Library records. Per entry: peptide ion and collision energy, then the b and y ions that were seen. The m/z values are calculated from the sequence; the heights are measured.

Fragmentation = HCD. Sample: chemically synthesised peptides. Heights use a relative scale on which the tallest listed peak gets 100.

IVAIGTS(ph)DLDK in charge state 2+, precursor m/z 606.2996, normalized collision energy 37
213.16 : 100.00 "b2"
284.20 : 45.00 "b3"
375.22 : 22.00 "y3"
490.25 : 20.00 "y4"
147.11 : 18.99 "y1"
815.32 : 17.00 "y7"
262.14 : 15.00 "y2"
999.44 : 8.00 "y9"
555.35 : 4.00 "b6"

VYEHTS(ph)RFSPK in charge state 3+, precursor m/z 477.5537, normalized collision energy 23
666.29 : 100.00 "y10++"
478.27 : 95.02 "y4"
584.76 : 73.00 "y9++"
244.17 : 30.00 "y2"
520.24 : 20.00 "y8++"
263.14 : 18.99 "b2"
594.25 : 9.00 "b9++"
451.71 : 4.00 "y7++"
902.41 : 3.00 "y7"
147.11 : 2.00 "y1"
392.18 : 2.00 "b3"
529.24 : 2.00 "b4"

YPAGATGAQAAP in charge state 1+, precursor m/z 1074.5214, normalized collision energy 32
817.38 : 100.00 "b9"
689.33 : 91.02 "b8"
888.42 : 75.00 "b10"
460.22 : 66.99 "b5"
959.46 : 62.99 "b11"
618.29 : 60.01 "b7"
261.12 : 52.00 "b2"
561.27 : 50.00 "b6"
332.16 : 37.99 "b3"
389.18 : 30.00 "b4"

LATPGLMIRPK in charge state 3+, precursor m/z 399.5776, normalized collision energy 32
814.50 : 100.00 "y7"
456.28 : 89.01 "y8++"
644.39 : 87.01 "y5"
513.35 : 58.01 "y4"
185.13 : 46.00 "b2"
757.48 : 32.01 "y6"
911.55 : 22.00 "y8"
244.17 : 15.00 "y2"
147.11 : 12.00 "y1"
407.75 : 10.00 "y7++"
506.80 : 7.00 "y9++"
286.18 : 6.00 "b3"
322.70 : 6.00 "y5++"
379.24 : 5.00 "y6++"
797.46 : 5.00 "b8"
440.25 : 3.00 "b5"
257.18 : 1.00 "y4++"

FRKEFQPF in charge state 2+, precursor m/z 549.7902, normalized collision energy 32
263.14 : 100.00 "y2"
836.44 : 89.01 "b6"
708.38 : 12.00 "b5"
561.31 : 10.00 "b4"
467.25 : 9.00 "b7++"
166.09 : 5.00 "y1"
304.18 : 4.00 "b2"
418.72 : 2.00 "b6++"
432.27 : 2.00 "b3"
476.26 : 2.00 "y7++"
354.70 : 1.00 "b5++"
951.50 : 1.00 "y7"

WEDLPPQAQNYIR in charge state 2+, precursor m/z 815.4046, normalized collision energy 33
1086.57 : 100.00 "y9"
543.79 : 75.00 "y9++"
431.16 : 37.01 "b3"
989.52 : 31.01 "y8"
495.26 : 16.00 "y8++"
316.13 : 12.00 "b2"
764.40 : 10.00 "y6"
1314.68 : 10.00 "y11"
175.12 : 6.00 "y1"
1199.65 : 6.00 "y10"
693.37 : 5.00 "y5"
892.46 : 4.00 "y7"
565.31 : 3.00 "y4"
288.20 : 2.00 "y2"
451.27 : 2.00 "y3"
1443.72 : 2.00 "y12"

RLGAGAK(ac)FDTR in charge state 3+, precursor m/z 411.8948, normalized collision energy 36
276.17 : 100.00 "y2"
538.26 : 26.00 "y4"
526.31 : 25.00 "b6"
455.27 : 21.00 "b5"
391.19 : 17.00 "y3"
175.12 : 11.00 "y1"
708.37 : 7.00 "y5"
398.25 : 5.00 "b4"
327.21 : 4.00 "b3"
696.42 : 4.00 "b7"
270.19 : 1.00 "b2"

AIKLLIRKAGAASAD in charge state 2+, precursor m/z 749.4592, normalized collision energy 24
682.94 : 100.00 "b14++"
603.91 : 66.99 "b12++"
657.40 : 54.00 "y13++"
647.42 : 49.00 "b13++"
568.39 : 34.01 "b11++"
1185.69 : 23.00 "y12"
426.31 : 22.00 "b4"
959.53 : 21.00 "y10"
1072.61 : 21.00 "y11"
1007.71 : 20.00 "b9"
491.21 : 14.00 "y6"
936.67 : 14.00 "b8"
539.39 : 13.00 "b5"
846.44 : 11.00 "y9"
562.25 : 8.00 "y7"
690.34 : 8.00 "y8"
808.58 : 8.00 "b7"
205.08 : 7.00 "y2"
532.87 : 7.00 "b10++"
652.48 : 6.00 "b6"
1135.77 : 6.00 "b11"
292.11 : 5.00 "y3"
313.22 : 5.00 "b3"
504.36 : 5.00 "b9++"
134.04 : 4.00 "y1"
185.13 : 3.00 "b2"

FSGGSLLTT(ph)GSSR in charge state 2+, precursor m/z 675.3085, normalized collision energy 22
801.35 : 100.00 "y7"
688.27 : 73.00 "y6"
1115.51 : 52.98 "y11"
558.26 : 40.99 "y11++"
914.43 : 38.99 "y8"
662.35 : 36.01 "b7"
235.11 : 35.01 "b2"
601.77 : 35.01 "y12++"
549.27 : 34.01 "b6"
406.20 : 21.00 "y4"
587.22 : 21.00 "y5"
1001.47 : 21.00 "y9"
1058.49 : 18.01 "y10"
436.18 : 15.00 "b5"
262.15 : 11.00 "y2"
1202.54 : 11.00 "y12"
175.12 : 9.00 "y1"

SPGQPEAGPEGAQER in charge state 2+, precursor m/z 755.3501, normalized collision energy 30
1140.53 : 100.00 "y11"
370.17 : 50.98 "b4"
570.77 : 26.00 "y11++"
843.40 : 22.00 "y8"
914.43 : 15.00 "y9"
185.09 : 10.00 "b2"
786.37 : 10.00 "y7"
242.11 : 7.00 "b3"
560.28 : 7.00 "y5"
711.83 : 7.00 "y14++"
1325.61 : 6.00 "y13"
1043.48 : 5.00 "y10"
667.30 : 4.00 "b7"
175.12 : 3.00 "y1"
596.27 : 3.00 "b6"
663.31 : 3.00 "y13++"
304.16 : 2.00 "y2"
634.80 : 2.00 "y12++"
432.22 : 1.00 "y3"
724.33 : 1.00 "b8"

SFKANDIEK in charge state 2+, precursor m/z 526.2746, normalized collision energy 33
689.35 : 100.00 "y6"
817.44 : 71.00 "y7"
409.22 : 52.00 "y7++"
147.11 : 35.01 "y1"
618.31 : 23.00 "y5"
663.31 : 23.00 "b6"
276.16 : 20.00 "y2"
389.24 : 17.00 "y3"
482.76 : 15.00 "y8++"
235.11 : 12.00 "b2"
434.24 : 12.00 "b4"
504.27 : 8.00 "y4"
776.39 : 6.00 "b7"
905.44 : 4.00 "b8"
363.20 : 3.00 "b3"
548.28 : 3.00 "b5"
332.16 : 2.00 "b6++"
964.51 : 1.00 "y8"

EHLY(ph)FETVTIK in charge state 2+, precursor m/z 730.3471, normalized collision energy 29
1193.59 : 100.00 "y9"
1080.50 : 77.98 "y8"
267.11 : 66.99 "b2"
361.24 : 60.99 "y3"
665.83 : 58.98 "y10++"
147.11 : 56.01 "y1"
260.20 : 42.99 "y2"
380.19 : 22.00 "b3"
837.47 : 22.00 "y7"
1099.45 : 16.00 "b8"
561.36 : 14.00 "y5"

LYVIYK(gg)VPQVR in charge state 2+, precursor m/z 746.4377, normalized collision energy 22
499.30 : 100.00 "y4"
1003.57 : 74.02 "y7"
993.58 : 60.01 "b7"
376.22 : 52.00 "b3"
1116.65 : 43.99 "y8"
840.51 : 42.99 "y6"
598.37 : 39.99 "y5"
608.36 : 37.99 "y9++"
277.15 : 37.01 "b2"
558.83 : 30.00 "y8++"
489.31 : 24.00 "b4"
894.51 : 24.00 "b6"
652.37 : 15.00 "b5"
502.29 : 12.00 "y7++"
1215.72 : 12.00 "y9"
689.90 : 9.00 "y10++"
175.12 : 8.00 "y1"
1317.76 : 7.00 "b10"

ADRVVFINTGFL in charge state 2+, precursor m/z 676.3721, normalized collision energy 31
1073.57 : 100.00 "b10"
801.46 : 54.98 "b7"
279.17 : 39.99 "y2"
915.50 : 39.99 "b8"
541.31 : 35.01 "b5"
688.38 : 31.01 "b6"
1016.55 : 17.00 "b9"
1220.64 : 12.00 "b11"
132.10 : 10.00 "y1"
508.78 : 9.00 "b9++"
537.29 : 7.00 "b10++"
551.28 : 7.00 "y5"
458.26 : 6.00 "b8++"
336.19 : 5.00 "y3"
343.17 : 5.00 "b3"
437.24 : 5.00 "y4"
442.24 : 5.00 "b4"
401.23 : 4.00 "b7++"
1009.57 : 4.00 "y9"
610.82 : 2.00 "b11++"